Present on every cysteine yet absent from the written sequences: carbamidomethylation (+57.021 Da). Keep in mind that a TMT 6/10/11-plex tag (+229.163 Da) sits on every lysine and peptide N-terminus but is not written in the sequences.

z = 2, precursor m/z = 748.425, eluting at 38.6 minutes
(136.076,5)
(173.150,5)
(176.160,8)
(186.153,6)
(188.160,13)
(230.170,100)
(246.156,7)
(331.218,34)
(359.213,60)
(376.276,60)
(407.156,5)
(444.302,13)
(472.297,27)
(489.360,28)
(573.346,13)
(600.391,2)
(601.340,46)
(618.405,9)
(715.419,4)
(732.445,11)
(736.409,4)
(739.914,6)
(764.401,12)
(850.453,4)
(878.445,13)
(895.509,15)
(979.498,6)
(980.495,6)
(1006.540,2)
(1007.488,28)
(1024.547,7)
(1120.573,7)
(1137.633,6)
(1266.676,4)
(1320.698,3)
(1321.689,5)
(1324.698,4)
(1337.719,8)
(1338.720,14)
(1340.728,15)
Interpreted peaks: 376.28 [y(1)] | 489.36 [y(2)] | 618.41 [y(3)] | 732.45 [y(4)] | 895.51 [y(5)] | 1024.55 [y(6)] | 1137.63 [y(7)] | 359.21 [b(1)] | 472.30 [b(2)] | 601.34 [b(3)] | 764.40 [b(4)] | 878.45 [b(5)] | 1007.49 [b(6)] | 1120.57 [b(7)] | 600.39 [y(3)-H2O] | 715.42 [y(4)-NH3] | 1006.54 [y(6)-H2O] | 331.22 [a(1)] | 444.30 [a(2)] | 573.35 [a(3)] | 736.41 [a(4)] | 850.45 [a(5)] | 979.50 [a(6)] | 739.91 [prec-NH3²⁺] | 407.16 [internal EYN] | 136.08 [imm Y] | 230.17 [intact tag] | 980.50 [a(6) M+1]
Call: ELEYNEIK
Confidence in the match: confident, 99%
Lower-ranked matches: none in contention
PTMs: only the fixed ones
Calculated monoisotopic mass: 1494.8336 Da
Share of listed intensity explained: 86%
Cleavages seen: 7 of 7
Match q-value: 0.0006
Precursor neutral mass: 1494.835 Da
Order not shown by the fragments: none

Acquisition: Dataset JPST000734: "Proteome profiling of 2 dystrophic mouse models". Taxon: Mus musculus. Recorded for this sample: strain: C57BL/6 background; material: tibialis anterior muscle; health: mixed: healthy and Duchenne muscular dystrophy models; time: 80 weeks of age; multiplexed genotypes: wild type, mdx, mdx52 (3 mice each); fraction: IEF fraction 34. Proteins were proteolysed with trypsin. Fragment spectra were generated by HCD and measured on Q Exactive.